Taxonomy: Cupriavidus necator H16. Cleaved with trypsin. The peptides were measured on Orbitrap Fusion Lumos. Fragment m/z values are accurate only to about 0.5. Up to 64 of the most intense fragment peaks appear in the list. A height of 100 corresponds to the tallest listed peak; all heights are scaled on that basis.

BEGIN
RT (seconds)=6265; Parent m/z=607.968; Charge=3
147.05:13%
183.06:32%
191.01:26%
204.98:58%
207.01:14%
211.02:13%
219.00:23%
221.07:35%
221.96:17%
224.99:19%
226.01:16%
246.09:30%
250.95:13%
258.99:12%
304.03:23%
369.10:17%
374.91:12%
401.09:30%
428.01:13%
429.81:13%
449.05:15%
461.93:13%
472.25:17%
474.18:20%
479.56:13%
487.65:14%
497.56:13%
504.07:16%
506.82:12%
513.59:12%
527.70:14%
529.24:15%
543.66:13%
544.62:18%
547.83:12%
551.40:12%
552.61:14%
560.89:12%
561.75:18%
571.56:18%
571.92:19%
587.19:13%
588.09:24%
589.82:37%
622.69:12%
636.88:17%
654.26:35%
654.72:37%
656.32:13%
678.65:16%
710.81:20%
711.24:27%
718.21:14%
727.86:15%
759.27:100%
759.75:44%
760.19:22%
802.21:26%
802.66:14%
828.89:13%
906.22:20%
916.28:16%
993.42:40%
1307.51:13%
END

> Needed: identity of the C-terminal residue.
R = arginine.

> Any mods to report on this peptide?
None to report.

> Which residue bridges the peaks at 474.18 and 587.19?
The gap is 113.01, which matches leucine or isoleucine (L/I), residue mass 113.08.

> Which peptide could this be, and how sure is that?
FADGRNPASFGDLIDAR, probability 99%

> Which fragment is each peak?
191.01	a2
219.00	b2
246.09	y2
474.18	y4
529.24	b5-H2O or y15-H2O+++
560.89	b11++
587.19	y5
759.27	y7
802.21	y15++
916.28	b9
993.42	y9